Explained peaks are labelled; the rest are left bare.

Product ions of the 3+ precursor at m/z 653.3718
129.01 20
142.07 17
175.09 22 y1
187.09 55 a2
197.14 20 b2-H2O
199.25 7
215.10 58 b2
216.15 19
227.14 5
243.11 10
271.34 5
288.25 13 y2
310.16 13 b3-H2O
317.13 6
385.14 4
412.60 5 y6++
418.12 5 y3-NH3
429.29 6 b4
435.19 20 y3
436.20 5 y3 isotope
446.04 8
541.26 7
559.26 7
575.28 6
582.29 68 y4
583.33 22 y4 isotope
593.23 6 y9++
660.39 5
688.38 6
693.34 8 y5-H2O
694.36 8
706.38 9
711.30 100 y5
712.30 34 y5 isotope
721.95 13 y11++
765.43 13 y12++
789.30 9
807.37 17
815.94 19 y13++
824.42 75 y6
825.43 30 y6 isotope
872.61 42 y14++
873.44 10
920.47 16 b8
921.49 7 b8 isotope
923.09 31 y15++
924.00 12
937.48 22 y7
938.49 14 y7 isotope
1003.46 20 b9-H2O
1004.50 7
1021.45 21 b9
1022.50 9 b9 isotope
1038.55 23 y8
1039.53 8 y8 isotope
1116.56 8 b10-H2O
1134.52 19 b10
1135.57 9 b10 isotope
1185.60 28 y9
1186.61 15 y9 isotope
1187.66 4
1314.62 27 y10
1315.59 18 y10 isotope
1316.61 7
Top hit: ITLTSKEFTLLEFFLR [99%]
Monoisotopic mass: 1957.0925 Da
Precursor mass error: +0.6 ppm
Backbone bonds with an ion: 15 of 15
Observed mass: 1957.094 Da
Stretches of unproven order: none

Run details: Enzyme used for proteolysis: trypsin. Tandem mass spectra were obtained on Orbitrap Fusion by means of HCD fragmentation. The fragment scans are low resolution (about ±0.5 m/z).